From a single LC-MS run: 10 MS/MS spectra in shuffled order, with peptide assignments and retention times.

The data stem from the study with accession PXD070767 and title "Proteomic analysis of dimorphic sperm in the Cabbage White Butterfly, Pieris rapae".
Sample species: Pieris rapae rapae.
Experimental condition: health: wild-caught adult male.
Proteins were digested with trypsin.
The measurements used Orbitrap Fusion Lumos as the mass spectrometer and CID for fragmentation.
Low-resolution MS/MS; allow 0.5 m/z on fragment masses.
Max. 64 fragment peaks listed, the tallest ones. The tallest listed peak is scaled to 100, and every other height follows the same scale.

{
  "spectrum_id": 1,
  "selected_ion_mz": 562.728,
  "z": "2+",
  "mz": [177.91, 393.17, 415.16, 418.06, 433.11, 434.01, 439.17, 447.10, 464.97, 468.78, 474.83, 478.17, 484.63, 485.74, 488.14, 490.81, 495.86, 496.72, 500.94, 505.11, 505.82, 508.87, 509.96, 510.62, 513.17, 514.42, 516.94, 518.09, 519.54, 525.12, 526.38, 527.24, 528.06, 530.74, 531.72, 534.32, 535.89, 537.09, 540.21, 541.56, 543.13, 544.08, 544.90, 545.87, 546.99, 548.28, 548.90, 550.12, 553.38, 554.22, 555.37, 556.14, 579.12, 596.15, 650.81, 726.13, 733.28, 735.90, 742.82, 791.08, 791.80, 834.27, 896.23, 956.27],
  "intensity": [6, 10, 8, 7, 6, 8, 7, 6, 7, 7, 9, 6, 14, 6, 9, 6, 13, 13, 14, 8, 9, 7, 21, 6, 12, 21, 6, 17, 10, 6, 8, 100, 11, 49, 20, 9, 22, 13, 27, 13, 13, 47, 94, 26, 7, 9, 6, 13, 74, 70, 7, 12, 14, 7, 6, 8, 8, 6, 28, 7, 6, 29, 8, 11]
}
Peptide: APDDM[+15.9949]WMSR (confident)
Fragment assignments: 393.17 is y3; 527.24 is y8++; 553.38 is prec-H2O++; 579.12 is y4; 956.27 is y7
Retention time: 50.5 min

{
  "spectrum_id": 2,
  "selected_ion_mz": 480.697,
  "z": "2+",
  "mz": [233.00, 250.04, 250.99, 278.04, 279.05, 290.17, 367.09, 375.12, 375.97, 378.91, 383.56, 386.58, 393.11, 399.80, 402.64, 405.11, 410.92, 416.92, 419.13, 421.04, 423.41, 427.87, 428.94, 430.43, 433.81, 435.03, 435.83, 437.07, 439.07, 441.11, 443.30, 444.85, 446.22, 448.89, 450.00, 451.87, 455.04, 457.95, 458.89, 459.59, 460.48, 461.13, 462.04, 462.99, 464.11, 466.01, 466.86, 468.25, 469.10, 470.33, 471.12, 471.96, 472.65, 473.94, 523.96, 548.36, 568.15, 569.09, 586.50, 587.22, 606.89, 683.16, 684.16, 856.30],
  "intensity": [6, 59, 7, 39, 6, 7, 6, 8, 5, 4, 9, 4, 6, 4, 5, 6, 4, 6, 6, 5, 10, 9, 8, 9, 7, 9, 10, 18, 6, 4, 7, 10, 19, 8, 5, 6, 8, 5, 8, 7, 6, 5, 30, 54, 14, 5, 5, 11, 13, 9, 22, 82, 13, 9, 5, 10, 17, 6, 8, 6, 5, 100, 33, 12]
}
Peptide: NYDMFDR (confident)
Fragment assignments: 250.04 is a2; 278.04 is b2; 290.17 is y2; 375.12 is b3-H2O; 393.11 is b3; 419.13 is y3-H2O; 437.07 is y3; 471.96 is prec-H2O++; 523.96 is b4; 568.15 is y4; 569.09 is y4 13C; 683.16 is y5; 684.16 is y5 13C
Retention time: 55.6 min

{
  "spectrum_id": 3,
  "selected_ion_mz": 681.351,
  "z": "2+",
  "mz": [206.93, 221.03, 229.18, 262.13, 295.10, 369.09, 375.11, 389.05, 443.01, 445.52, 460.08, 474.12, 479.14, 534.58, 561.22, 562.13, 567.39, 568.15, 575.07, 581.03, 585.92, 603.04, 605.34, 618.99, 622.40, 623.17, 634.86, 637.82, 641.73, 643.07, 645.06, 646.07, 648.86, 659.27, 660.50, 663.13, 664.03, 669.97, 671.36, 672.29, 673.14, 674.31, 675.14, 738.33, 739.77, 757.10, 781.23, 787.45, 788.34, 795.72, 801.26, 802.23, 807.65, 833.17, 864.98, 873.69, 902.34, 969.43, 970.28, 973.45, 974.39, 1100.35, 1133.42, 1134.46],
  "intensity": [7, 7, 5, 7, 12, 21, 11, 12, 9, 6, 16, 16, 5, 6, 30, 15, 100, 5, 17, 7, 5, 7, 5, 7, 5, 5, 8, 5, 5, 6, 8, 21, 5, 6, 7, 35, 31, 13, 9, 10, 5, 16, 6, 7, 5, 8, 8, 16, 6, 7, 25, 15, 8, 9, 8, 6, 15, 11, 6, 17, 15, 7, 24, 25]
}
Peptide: DIC[+57.0215]ADILSVLDK (confident)
Fragment assignments: 262.13 is y2; 375.11 is y3; 389.05 is b3; 460.08 is b4; 474.12 is y4; 561.22 is y5; 562.13 is y5 13C; 567.39 is y10++; 575.07 is b5; 672.29 is prec-H2O++; 674.31 is y6; 675.14 is y6 13C; 787.45 is y7; 788.34 is y7 13C; 801.26 is b7; 802.23 is b7 13C; 902.34 is y8; 969.43 is b9-H2O; 970.28 is b9-H2O 13C; 973.45 is y9; 1100.35 is b10; 1133.42 is y10
Retention time: 105.2 min

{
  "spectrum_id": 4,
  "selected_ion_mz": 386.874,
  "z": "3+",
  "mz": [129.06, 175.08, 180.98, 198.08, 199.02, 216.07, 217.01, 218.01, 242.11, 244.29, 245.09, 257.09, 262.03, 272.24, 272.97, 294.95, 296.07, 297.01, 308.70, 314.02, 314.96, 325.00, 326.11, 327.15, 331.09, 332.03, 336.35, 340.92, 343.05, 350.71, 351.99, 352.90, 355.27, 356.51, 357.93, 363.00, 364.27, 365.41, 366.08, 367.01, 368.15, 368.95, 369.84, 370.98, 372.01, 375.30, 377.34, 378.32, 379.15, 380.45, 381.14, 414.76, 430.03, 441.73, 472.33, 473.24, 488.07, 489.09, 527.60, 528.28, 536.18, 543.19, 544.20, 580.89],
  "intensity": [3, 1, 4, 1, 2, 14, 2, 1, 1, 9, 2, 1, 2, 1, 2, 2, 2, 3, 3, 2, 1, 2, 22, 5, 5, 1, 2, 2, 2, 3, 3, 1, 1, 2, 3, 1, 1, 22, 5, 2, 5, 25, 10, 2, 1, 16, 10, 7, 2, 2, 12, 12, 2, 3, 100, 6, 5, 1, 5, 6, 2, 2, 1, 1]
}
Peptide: SQDVLKPESR (confident)
Fragment assignments: 216.07 is b2; 262.03 is y2; 308.70 is y5++; 331.09 is b3; 365.41 is y6++; 381.14 is prec-H2O+++; 414.76 is y7++; 430.03 is b4; 472.33 is y8++; 488.07 is y4; 489.09 is y4 13C
Retention time: 30.7 min

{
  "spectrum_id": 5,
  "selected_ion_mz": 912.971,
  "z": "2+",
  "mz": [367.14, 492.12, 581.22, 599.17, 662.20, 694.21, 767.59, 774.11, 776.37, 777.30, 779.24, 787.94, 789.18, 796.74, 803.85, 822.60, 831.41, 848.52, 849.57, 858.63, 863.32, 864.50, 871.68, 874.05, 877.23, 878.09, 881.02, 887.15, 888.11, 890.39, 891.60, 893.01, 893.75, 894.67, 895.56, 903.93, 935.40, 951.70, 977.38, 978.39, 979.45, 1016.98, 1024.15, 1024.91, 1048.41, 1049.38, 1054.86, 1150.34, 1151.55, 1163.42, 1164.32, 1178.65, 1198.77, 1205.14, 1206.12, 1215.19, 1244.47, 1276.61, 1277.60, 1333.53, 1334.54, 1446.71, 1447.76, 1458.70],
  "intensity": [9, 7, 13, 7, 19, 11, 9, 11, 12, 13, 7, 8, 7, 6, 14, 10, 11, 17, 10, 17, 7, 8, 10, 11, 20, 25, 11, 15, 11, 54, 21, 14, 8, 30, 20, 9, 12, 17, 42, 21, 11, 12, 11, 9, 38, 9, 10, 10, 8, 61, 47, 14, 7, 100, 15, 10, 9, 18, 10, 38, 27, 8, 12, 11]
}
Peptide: YSQLGLDASPVIDVGYK (confident)
Fragment assignments: 367.14 is y3; 492.12 is b4; 581.22 is y5; 662.20 is b6; 694.21 is y6; 776.37 is y7-NH3; 777.30 is b7; 787.94 is y15++; 831.41 is y16++; 890.39 is y8; 903.93 is prec-H2O++; 935.40 is b9; 977.38 is y9; 978.39 is y9 13C; 1048.41 is y10; 1049.38 is y10 13C; 1163.42 is y11; 1164.32 is y11 13C; 1244.47 is b12; 1276.61 is y12; 1277.60 is y12 13C; 1333.53 is y13; 1334.54 is y13 13C; 1446.71 is y14; 1458.70 is b14
Retention time: 79.2 min

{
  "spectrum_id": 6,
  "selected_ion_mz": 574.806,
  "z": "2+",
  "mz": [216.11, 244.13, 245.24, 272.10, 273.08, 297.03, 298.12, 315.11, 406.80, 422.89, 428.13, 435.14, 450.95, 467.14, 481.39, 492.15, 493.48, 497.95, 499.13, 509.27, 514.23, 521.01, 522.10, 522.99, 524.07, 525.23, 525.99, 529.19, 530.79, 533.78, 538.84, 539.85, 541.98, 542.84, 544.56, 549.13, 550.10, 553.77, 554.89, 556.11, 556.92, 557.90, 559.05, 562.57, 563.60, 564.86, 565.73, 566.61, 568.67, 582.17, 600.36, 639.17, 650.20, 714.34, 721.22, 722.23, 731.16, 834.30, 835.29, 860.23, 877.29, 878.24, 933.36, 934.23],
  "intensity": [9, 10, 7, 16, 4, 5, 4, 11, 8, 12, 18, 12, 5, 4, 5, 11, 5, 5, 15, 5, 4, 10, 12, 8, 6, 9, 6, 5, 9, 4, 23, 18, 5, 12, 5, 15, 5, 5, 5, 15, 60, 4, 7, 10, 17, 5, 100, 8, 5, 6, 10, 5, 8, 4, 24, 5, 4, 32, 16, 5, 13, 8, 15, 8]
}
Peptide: NTVIATGGYPR (confident)
Fragment assignments: 216.11 is b2; 272.10 is y2; 297.03 is b3-H2O; 315.11 is b3; 428.13 is b4; 435.14 is y3; 467.14 is y9++; 492.15 is y4; 499.13 is b5; 549.13 is y5; 550.10 is y5 13C; 565.73 is prec-H2O++; 582.17 is b6-H2O; 639.17 is b7-H2O; 650.20 is y6; 714.34 is b8; 721.22 is y7; 722.23 is y7 13C; 834.30 is y8; 835.29 is y8 13C; 860.23 is b9-NH3; 877.29 is b9; 878.24 is b9 13C; 933.36 is y9; 934.23 is y9 13C
Retention time: 47.0 min

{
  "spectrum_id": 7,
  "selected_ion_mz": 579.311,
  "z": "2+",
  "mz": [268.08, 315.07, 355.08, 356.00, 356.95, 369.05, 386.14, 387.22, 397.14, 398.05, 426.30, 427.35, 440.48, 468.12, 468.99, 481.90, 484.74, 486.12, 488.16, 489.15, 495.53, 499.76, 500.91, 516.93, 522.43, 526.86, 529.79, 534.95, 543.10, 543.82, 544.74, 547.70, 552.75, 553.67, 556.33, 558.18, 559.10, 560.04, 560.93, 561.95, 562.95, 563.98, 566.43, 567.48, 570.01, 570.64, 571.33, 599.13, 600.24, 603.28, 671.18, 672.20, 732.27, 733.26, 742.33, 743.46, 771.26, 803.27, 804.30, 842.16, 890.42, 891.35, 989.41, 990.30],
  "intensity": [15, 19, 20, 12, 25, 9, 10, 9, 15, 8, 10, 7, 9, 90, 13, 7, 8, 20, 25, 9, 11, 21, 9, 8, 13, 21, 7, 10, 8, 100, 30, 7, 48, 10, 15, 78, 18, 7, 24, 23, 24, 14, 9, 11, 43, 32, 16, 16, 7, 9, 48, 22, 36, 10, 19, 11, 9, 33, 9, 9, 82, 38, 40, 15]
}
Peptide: APVSAEDTLVR (confident)
Fragment assignments: 268.08 is b3; 355.08 is b4; 387.22 is y3; 488.16 is y4; 489.15 is y4 13C; 543.82 is y10++; 570.01 is prec-H2O++; 603.28 is y5; 732.27 is y6; 733.26 is y6 13C; 771.26 is b8; 803.27 is y7; 804.30 is y7 13C; 890.42 is y8; 891.35 is y8 13C; 989.41 is y9; 990.30 is y9 13C
Retention time: 49.3 min

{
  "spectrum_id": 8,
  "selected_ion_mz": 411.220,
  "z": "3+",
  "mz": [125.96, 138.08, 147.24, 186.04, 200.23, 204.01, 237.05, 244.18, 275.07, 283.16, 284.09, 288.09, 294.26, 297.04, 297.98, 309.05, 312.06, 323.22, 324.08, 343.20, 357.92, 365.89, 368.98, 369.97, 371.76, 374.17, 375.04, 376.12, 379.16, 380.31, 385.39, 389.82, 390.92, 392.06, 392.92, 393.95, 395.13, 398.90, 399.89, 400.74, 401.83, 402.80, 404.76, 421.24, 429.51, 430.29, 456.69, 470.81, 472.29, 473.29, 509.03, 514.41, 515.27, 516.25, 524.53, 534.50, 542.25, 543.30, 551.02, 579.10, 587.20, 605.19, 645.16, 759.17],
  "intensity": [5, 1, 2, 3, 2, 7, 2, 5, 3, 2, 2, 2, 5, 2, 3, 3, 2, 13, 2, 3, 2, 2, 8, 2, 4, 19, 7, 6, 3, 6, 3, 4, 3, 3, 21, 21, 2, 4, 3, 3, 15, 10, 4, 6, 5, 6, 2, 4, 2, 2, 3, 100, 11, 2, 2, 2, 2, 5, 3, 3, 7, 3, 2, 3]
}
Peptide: MRDIENVVQK (confident)
Fragment assignments: 275.07 is y2; 294.26 is y5++; 323.22 is b5++; 374.17 is y3; 473.29 is y4; 587.20 is y5; 645.16 is b5; 759.17 is b6
Retention time: 42.4 min

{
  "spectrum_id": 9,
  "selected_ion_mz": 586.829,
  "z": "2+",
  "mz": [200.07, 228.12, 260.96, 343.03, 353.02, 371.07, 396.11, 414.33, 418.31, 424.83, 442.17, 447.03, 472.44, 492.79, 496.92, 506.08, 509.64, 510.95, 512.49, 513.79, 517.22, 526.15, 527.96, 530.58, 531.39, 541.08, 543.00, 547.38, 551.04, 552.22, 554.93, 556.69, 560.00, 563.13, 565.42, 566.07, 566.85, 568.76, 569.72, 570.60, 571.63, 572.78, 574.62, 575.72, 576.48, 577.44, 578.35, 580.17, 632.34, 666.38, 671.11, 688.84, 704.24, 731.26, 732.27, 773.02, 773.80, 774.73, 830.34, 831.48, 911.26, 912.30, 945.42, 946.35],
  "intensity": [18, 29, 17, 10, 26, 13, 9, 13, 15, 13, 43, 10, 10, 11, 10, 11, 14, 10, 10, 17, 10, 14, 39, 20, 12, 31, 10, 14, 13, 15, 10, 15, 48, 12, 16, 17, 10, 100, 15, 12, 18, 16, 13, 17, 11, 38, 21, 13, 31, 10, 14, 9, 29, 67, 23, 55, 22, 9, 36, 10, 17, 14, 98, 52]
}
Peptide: NLDVVDVTLGK (confident)
Fragment assignments: 200.07 is a2; 228.12 is b2; 343.03 is b3; 418.31 is y4; 442.17 is b4; 517.22 is y5; 541.08 is b5; 577.44 is prec-H2O++; 632.34 is y6; 731.26 is y7; 732.27 is y7 13C; 830.34 is y8; 831.48 is y8 13C; 945.42 is y9; 946.35 is y9 13C
Retention time: 72.6 min

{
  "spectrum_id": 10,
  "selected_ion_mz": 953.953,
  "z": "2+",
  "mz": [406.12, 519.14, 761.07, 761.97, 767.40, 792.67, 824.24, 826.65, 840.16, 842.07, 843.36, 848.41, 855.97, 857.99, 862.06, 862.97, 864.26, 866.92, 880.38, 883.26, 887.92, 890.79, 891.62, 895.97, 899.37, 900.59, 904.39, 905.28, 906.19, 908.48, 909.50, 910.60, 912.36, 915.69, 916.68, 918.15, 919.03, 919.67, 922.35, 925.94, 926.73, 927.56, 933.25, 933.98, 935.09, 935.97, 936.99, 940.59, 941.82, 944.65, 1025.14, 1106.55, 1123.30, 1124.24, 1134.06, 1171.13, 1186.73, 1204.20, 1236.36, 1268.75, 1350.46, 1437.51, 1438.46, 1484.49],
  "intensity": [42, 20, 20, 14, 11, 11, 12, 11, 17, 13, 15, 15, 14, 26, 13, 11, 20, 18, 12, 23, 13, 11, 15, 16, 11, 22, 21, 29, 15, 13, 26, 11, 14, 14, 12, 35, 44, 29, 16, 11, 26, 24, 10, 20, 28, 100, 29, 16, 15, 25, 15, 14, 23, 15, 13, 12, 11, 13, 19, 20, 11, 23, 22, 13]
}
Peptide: LAATISNIC[+57.0215]DEAEIC[+57.0215]AR (confident)
Fragment assignments: 406.12 is y3; 519.14 is y4; 848.41 is y7; 1123.30 is y9; 1124.24 is y9 13C; 1236.36 is y10; 1350.46 is y11; 1437.51 is y12; 1438.46 is y12 13C
Retention time: 69.4 min